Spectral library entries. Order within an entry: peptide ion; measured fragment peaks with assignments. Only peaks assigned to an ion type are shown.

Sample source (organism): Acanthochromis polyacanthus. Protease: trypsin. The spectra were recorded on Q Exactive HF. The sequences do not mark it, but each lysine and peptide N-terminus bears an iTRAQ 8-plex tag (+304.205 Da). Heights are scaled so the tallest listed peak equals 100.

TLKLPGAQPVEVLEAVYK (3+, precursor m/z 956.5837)
101.072 [4] = imm(Q)
136.076 [14] = imm(Y)
226.119 [12] = int(PGA)
305.210 [38] = whole tag
326.171 [47] = int(PVE)
354.175 [29] = int(PGAQ)
406.256 [22] = b1
425.240 [29] = int(PVEV)
451.315 [91] = y1
476.322 [8] = b3^2
519.342 [20] = b2
532.867 [9] = b4^2
538.321 [5] = int(PVEVL)
614.379 [100] = y2
645.420 [12] = b7^2
667.364 [11] = int(PVEVLE)
709.453 [42] = b8^2
713.450 [41] = y3
784.485 [55] = y4
807.509 [11] = b10^2
872.034 [22] = b11^2
895.511 [5] = y5-H2O
913.529 [46] = y5
921.563 [14] = b12^2
951.645 [39] = b3
1026.610 [41] = y6
1036.734 [3] = a4
1064.726 [60] = b4
1125.679 [14] = y7
1254.727 [16] = y8
1261.837 [5] = a7
1289.828 [10] = b7
1417.900 [29] = b8
1450.849 [19] = y10
1804.003 [3] = y14
Confidence: 99%